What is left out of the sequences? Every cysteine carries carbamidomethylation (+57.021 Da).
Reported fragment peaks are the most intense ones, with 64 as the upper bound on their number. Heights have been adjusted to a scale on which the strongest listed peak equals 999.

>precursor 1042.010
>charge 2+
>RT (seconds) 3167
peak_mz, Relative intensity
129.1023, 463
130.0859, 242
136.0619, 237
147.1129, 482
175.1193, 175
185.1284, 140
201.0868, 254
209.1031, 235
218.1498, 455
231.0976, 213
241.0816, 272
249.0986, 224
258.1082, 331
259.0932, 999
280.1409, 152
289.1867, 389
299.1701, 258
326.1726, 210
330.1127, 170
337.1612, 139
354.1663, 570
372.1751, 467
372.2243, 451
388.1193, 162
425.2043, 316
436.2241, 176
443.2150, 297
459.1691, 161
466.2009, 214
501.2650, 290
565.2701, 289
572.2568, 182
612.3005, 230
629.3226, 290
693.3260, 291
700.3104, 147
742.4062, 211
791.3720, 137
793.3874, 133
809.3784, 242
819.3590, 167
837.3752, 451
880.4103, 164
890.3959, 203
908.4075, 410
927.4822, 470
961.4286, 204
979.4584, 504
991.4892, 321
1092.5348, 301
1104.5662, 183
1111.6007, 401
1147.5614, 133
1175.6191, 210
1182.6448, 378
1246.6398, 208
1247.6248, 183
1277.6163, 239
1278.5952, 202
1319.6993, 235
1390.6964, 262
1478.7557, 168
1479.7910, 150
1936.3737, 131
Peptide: EEIAEQHAALGQIQEM[+15.9949]AAK
Confidence: almost certain, 99%
Alternatives: n/a
Elemental formula: C87H143N25O32S | Share of listed intensity explained: 76% | Backbone bonds with an ion: 16 of 18 | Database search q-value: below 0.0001 | Residues the ladder does not order: G11-Q12
Fragment assignments: 129.1023 y1-H2O | 130.0859 y1-NH3 | 147.1129 y1 | 185.1284 int(IA) | 201.0868 int(AE) | 209.1031 int(HA) | 218.1498 y2 | 231.0976 a2 | 241.0816 b2-H2O | 258.1082 int(EQ) | 259.0932 b2 | 280.1409 int(HAA) | 289.1867 y3 | 299.1701 int(LGQ) | 337.1612 int(QHA) | 354.1663 b3-H2O | 372.1751 b3 | 372.2243 y4-CH4SO | 425.2043 b4-H2O | 436.2241 y4 | 443.2150 b4 | 501.2650 y5-CH4SO | 565.2701 y5 | 572.2568 b5 | 629.3226 y6-CH4SO | 693.3260 y6 | 700.3104 b6 | 742.4062 y7-CH4SO | 809.3784 a7 | 819.3590 b7-H2O | 837.3752 b7 | 890.3959 b8-H2O | 908.4075 b8 | 961.4286 b9-H2O | 979.4584 b9 | 991.4892 y9 | 1092.5348 b10 | 1104.5662 y10 | 1175.6191 y11 | 1182.6448 y12-CH4SO | 1246.6398 y12 | 1277.6163 b12 | 1390.6964 b13

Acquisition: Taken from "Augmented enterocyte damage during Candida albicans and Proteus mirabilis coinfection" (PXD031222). Species in the dataset: Candida albicans and Proteus mirabilis HI4320. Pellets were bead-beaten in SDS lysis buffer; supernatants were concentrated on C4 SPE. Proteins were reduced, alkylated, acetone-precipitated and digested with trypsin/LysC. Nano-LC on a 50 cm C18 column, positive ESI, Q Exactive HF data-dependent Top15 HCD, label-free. Conditions of this sample: strain: HI4320; medium: KBM cell culture medium; treatment: none (unconditioned medium); time: 5 h. Proteolysis: trypsin. Measured on Q Exactive HF.